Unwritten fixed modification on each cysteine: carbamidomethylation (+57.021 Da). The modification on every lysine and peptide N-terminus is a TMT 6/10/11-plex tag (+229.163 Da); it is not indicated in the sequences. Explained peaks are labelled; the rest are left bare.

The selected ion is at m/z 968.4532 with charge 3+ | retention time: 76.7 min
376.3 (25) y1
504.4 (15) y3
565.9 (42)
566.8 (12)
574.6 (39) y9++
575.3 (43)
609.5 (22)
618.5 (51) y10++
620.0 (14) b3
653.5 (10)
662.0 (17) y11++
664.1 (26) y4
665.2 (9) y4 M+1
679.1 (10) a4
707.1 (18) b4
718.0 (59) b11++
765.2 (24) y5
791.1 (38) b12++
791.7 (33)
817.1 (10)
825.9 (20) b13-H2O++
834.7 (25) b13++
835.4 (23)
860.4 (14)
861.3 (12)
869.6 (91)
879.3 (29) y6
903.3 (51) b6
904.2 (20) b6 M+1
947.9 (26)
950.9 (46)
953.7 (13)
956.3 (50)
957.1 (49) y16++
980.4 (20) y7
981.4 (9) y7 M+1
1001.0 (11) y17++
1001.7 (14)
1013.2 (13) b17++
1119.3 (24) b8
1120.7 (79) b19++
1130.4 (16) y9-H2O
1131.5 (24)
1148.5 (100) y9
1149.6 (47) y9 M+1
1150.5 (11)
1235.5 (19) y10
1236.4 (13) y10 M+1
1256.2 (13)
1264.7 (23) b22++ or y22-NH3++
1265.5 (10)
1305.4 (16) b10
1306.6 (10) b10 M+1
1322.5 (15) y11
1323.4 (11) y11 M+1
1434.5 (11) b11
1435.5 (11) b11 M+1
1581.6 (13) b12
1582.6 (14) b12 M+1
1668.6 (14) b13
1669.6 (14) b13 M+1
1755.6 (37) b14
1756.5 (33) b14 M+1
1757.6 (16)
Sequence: ETCSPVSEGEEFSSPATNTCGAK
Estimated confidence: near certain
Modifications: only the fixed ones
Elemental formula: C114[13C]8H193N29[15N]2O46S2
Theoretical neutral mass: 2902.3366 Da
Precursor mass error: +0.4 ppm
Share of listed intensity explained: 68%
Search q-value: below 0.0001
From protein: Solute carrier family 7 member 14 (Slc7a14, Q8BXR1)
Residues: 462-484
Taxon: Mus musculus
Precursor neutral mass: 2902.338 Da
Residues whose order the peaks leave open: E1-C3, P5-V6, G9-E10, P15-A16, G21-A22

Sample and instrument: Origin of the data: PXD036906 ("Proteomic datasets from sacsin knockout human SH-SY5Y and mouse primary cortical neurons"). Organism(s): Mus musculus. Proteolysis: trypsin. Fragmented by CID. Fragment tolerance: 0.5 m/z.